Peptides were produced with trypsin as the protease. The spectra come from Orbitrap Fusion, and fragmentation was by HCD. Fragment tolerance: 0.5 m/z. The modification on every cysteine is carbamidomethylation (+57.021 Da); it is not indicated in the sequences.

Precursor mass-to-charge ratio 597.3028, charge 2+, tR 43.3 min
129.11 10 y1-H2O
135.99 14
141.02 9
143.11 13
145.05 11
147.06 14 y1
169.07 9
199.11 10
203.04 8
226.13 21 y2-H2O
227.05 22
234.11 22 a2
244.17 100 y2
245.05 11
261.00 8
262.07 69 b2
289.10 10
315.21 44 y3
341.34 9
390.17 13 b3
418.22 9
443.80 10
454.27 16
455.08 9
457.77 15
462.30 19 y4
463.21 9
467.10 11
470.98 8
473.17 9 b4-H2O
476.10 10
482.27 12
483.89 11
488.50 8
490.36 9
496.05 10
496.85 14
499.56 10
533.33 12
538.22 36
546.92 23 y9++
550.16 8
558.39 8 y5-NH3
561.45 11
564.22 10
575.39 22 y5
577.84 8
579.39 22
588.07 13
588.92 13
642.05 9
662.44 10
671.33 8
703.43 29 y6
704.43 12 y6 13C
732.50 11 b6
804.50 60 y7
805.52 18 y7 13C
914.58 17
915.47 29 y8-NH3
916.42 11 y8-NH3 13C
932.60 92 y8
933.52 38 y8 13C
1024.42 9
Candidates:
1. TCQTQLFAPK (very high, 99%)
Modified residues: only the fixed ones
Calculated monoisotopic mass: 1192.5910 Da
Error: +0.0 ppm
Backbone bonds with an ion: 9 of 9
Stretches of unproven order: none